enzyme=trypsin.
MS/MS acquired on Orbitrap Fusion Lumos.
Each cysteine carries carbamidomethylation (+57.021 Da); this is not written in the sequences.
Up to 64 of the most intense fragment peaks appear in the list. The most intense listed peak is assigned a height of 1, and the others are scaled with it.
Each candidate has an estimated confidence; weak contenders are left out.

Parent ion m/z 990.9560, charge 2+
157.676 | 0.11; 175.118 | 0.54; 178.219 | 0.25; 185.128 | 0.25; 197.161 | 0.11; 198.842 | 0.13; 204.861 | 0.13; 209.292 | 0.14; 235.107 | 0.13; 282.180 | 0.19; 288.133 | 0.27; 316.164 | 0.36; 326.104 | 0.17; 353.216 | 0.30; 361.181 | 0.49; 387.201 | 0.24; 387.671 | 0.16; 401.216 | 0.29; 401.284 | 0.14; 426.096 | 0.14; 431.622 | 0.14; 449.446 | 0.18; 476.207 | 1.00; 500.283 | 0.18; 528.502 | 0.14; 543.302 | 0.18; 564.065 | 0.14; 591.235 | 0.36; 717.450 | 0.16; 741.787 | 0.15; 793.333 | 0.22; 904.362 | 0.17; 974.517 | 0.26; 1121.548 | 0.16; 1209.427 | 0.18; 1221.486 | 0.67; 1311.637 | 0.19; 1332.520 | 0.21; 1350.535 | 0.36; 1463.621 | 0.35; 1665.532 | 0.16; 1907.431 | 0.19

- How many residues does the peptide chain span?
  18 amino acid residues.

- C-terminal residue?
  The residue is arginine (R).

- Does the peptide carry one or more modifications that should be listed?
  Yes. On the peptide: deamidation on N14.

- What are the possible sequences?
  IAFSVIEGDQQTTN(deam)DADR (prob. 99%)

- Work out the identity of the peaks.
  175.12 = y1, 185.13 = b2, 235.11 = int(FS), 361.18 = y3, 401.22 = b4-H2O, 476.21 = y4, 500.28 = b5-H2O, 591.24 = y5, 793.33 = y7, 904.36 = y8-NH3, 1221.49 = y11, 1332.52 = y12-H2O, 1350.54 = y12, 1463.62 = y13

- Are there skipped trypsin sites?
  No, none.

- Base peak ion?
  The peak at m/z 476.207 is the ion y4, which here means the last 4 residues (DADR), charge 1+.

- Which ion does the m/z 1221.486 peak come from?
  m/z 1221.486 is labelled y11, which refers to the last 11 residues (GDQQTTNDADR), charge 1+.

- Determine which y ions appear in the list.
  y1, y3, y4, y5, y7, y11, y12 and y13.